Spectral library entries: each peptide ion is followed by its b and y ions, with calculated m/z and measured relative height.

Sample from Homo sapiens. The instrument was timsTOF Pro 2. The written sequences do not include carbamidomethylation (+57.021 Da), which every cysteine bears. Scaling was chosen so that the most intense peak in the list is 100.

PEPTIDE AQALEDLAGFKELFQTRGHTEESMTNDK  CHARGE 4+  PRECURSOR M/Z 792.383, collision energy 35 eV
200.103: 55.13 b2; 271.140: 63.77 b3; 513.267: 100.00 b5; 608.271: 5.94 y5; 628.294: 11.35 b6
695.303: 53.52 y6; 741.378: 62.16 b7; 817.365: 71.88 y14++; 824.345: 23.78 y7; 869.436: 64.84 b9
890.900: 74.07 y15++; 947.442: 38.38 y16++; 953.388: 48.12 y8; 988.515: 28.64 b18++; 1011.963: 65.43 y17++
1076.010: 37.84 y18++; 1213.574: 81.10 y21++; 1392.151: 50.29 y24++

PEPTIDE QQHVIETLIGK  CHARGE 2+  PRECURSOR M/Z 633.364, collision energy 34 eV
204.134: 61.77 y2; 317.218: 55.18 y3; 394.183: 100.00 b3; 430.302: 59.03 y4; 493.252: 75.98 b4
531.350: 50.29 y5; 606.336: 65.58 b5; 660.393: 61.18 y6; 735.378: 72.12 b6; 773.477: 77.59 y7
836.426: 41.53 b7; 872.545: 61.18 y8; 949.510: 53.56 b8; 1009.604: 41.53 y9; 1062.594: 27.32 b9
1119.616: 37.16 b10

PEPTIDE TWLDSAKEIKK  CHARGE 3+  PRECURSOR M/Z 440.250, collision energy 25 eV
288.134: 61.62 b2; 402.253: 71.68 y7++; 459.766: 52.20 y8++; 516.308: 67.29 y9++; 517.334: 45.92 y4
603.277: 60.40 b5; 609.348: 100.00 y10++; 645.429: 60.99 y5; 716.466: 45.29 y6; 803.499: 42.77 y7
918.525: 56.59 y8; 1031.609: 35.84 y9

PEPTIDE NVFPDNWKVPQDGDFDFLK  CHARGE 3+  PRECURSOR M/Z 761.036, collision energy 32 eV
214.119: 46.34 b2; 361.187: 31.20 b3; 501.246: 46.78 b8++; 591.277: 100.00 y10++; 640.812: 66.50 y11++
669.361: 29.81 y5; 687.310: 4.13 b6; 797.899: 44.04 y13++; 841.409: 21.56 y7; 873.389: 56.45 b7
912.434: 55.03 y15++; 956.436: 21.56 y8; 960.960: 89.01 y16++; 1034.494: 28.91 y17++; 1084.495: 18.35 y9
1100.552: 10.55 b9; 1181.547: 4.59 y10; 1280.616: 26.61 y11

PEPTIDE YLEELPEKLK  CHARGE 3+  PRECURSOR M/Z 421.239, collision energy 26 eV
260.197: 25.20 y2; 307.697: 63.38 y5++; 364.239: 46.95 y6++; 388.292: 65.62 y3; 493.282: 28.25 y8++
501.761: 48.85 b8++; 517.334: 100.00 y4; 535.240: 34.74 b4; 614.387: 60.69 y5; 727.471: 38.55 y6
856.514: 36.65 y7; 985.556: 24.43 y8

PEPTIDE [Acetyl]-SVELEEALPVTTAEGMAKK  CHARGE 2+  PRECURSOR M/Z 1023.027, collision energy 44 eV
275.208: 60.01 y2; 346.245: 43.12 y3; 358.161: 62.65 b3; 471.245: 72.02 b4; 534.307: 100.00 y5
600.288: 84.42 b5; 663.349: 28.44 y6; 729.330: 80.47 b6; 734.387: 45.34 y7; 800.367: 79.98 b7
835.434: 26.66 y8; 913.451: 40.45 b8; 936.482: 31.57 y9; 1132.603: 64.89 y11; 1245.687: 39.11 y12
1316.724: 16.89 y13; 1574.809: 33.79 y15

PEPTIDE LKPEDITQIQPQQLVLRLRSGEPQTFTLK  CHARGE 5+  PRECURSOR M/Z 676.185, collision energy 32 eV
242.186: 100.00 b2; 463.253: 86.52 b8++; 468.282: 65.23 b4; 519.795: 92.92 b9++; 583.309: 47.51 b5
583.824: 86.52 b10++; 696.393: 80.86 b6; 797.440: 84.38 b7; 834.472: 28.37 y7; 923.028: 70.21 b16++
925.499: 94.34 b8; 1038.583: 79.44 b9; 1166.642: 41.14 b10; 1615.898: 56.01 b28++

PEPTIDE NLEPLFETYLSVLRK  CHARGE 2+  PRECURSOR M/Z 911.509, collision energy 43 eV
228.134: 54.44 b2; 357.177: 100.00 b3; 454.230: 46.66 b4; 567.314: 31.67 b5; 602.398: 36.11 y5
714.382: 41.11 b6; 715.482: 33.33 y6; 843.425: 22.22 b7; 878.546: 73.88 y7; 944.472: 68.31 b8
979.594: 35.01 y8; 1107.536: 13.89 b9; 1108.636: 32.23 y9; 1255.704: 27.22 y10; 1465.841: 31.67 y12
1519.804: 12.78 b13; 1594.884: 12.22 y13

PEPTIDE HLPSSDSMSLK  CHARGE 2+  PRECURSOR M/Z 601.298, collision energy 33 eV
251.150: 37.89 b2; 347.229: 21.79 y3; 478.269: 11.00 y4; 565.301: 15.08 y5; 680.328: 14.66 y6
724.326: 25.85 b7; 767.360: 12.62 y7; 854.392: 8.96 y8; 942.399: 7.33 b9; 951.445: 100.00 y9
1064.529: 15.88 y10

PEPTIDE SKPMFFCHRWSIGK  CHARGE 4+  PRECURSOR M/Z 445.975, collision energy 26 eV
317.218: 38.60 y3; 404.250: 36.52 y4; 442.248: 41.92 y7++; 444.228: 56.01 b4; 522.264: 38.18 y8++
590.330: 31.13 y5; 591.296: 53.12 b5; 595.798: 100.00 y9++; 669.332: 56.84 y10++; 734.852: 48.56 y11++
746.431: 15.36 y6; 883.490: 36.52 y7; 1043.520: 11.21 y8

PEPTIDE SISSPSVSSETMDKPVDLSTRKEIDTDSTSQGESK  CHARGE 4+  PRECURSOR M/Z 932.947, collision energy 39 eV
288.155: 100.00 b3; 375.187: 92.82 b4; 745.373: 69.58 b8; 823.379: 60.01 y8; 840.905: 61.62 y15++
934.945: 55.18 y17++; 1039.454: 75.98 y10; 1308.562: 75.98 b13; 1536.220: 60.01 y28++

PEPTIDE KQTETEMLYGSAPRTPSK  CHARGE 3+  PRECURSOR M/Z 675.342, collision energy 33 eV
257.161: 90.53 b2; 331.198: 43.31 y3; 450.749: 100.00 y9++; 487.251: 49.61 b4; 532.280: 64.55 y10++
588.822: 82.67 y11++; 634.795: 88.96 b11++; 670.314: 81.88 b12++; 685.399: 63.77 y6; 717.341: 58.25 b6
833.909: 85.06 y15++; 843.468: 64.55 y8; 848.382: 85.84 b7; 884.433: 25.98 y16++; 895.941: 85.06 b16++
900.490: 57.47 y9; 939.457: 94.48 b17++; 948.462: 90.53 y17++; 961.466: 7.09 b8; 1063.553: 52.73 y10
1124.529: 76.37 b9; 1181.551: 74.80 b10; 1307.678: 48.02 y12; 1436.720: 15.75 y13

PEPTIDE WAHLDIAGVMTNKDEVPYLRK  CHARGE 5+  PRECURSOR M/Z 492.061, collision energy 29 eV
303.214: 47.07 y2; 338.711: 60.21 y5++; 368.692: 60.21 b6++; 395.183: 42.53 b3; 416.298: 38.92 y3
574.327: 37.11 y9++; 579.361: 55.22 y4; 623.294: 53.42 b5; 676.414: 100.00 y5; 681.872: 42.09 y11++
719.369: 57.47 b13++; 736.378: 26.25 b6; 747.393: 38.45 y12++; 775.482: 56.10 y6; 776.882: 67.43 b14++
807.415: 23.07 b7; 825.438: 47.51 y14++; 864.436: 53.86 b8; 904.525: 42.09 y7; 963.505: 30.76 b9
1019.552: 40.72 y8; 1077.538: 19.01 b19++

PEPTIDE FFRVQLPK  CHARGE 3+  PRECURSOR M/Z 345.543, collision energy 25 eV
244.166: 100.00 y2; 357.250: 88.18 y3; 444.277: 84.23 y7++; 451.245: 40.16 b3; 485.308: 54.35 y4
678.372: 70.07 b5; 791.456: 7.09 b6